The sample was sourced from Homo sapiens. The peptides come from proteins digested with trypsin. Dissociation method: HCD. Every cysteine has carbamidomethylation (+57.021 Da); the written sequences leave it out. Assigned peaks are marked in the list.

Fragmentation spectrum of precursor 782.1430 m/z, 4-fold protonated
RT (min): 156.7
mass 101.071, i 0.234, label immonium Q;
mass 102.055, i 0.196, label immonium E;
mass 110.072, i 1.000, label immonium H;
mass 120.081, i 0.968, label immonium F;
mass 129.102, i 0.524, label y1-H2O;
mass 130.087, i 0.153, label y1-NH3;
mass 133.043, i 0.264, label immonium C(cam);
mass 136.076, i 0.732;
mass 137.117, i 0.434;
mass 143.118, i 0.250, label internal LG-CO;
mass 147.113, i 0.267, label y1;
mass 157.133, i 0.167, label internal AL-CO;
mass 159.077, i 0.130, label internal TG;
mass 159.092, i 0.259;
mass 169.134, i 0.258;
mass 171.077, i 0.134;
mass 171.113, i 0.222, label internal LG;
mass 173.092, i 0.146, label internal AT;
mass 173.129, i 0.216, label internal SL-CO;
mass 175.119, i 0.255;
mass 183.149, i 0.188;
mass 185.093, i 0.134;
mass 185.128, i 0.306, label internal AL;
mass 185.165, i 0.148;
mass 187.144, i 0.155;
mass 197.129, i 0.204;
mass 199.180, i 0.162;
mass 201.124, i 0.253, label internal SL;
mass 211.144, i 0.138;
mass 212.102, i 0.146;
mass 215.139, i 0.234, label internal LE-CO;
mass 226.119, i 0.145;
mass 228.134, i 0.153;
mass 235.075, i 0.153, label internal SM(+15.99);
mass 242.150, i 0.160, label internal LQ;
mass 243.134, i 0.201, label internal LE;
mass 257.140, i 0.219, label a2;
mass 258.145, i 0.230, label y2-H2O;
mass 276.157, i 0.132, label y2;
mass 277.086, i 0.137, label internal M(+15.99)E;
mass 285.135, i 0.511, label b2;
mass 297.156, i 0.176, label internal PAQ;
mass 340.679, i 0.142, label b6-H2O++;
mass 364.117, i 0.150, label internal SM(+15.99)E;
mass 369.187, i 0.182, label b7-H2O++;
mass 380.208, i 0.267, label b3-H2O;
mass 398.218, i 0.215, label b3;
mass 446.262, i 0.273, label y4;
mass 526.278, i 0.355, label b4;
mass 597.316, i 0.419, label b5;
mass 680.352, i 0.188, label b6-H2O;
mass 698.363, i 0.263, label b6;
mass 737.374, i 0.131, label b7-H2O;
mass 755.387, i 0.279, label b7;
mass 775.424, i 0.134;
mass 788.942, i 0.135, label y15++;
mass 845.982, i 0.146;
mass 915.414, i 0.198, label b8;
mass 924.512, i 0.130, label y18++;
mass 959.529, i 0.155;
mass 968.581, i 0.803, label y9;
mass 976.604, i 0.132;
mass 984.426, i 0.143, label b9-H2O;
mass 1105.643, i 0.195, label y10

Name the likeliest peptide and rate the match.
HFLQATGCSM(+15.99)ESALEAASLHPAQLLGLEK
Confidence in the match: 0.99
Competing matches: none

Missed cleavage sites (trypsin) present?
None were missed.

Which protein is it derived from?
N-acetylglucosamine-6-phosphate deacetylase (AMDHD2, Q9Y303), residues 341 to 369.

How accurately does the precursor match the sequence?
A theoretical m/z of 782.1403 puts the error at +3.4 ppm.

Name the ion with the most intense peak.
The ion observed at m/z 110.072 is immonium H. It represents the immonium ion of histidine.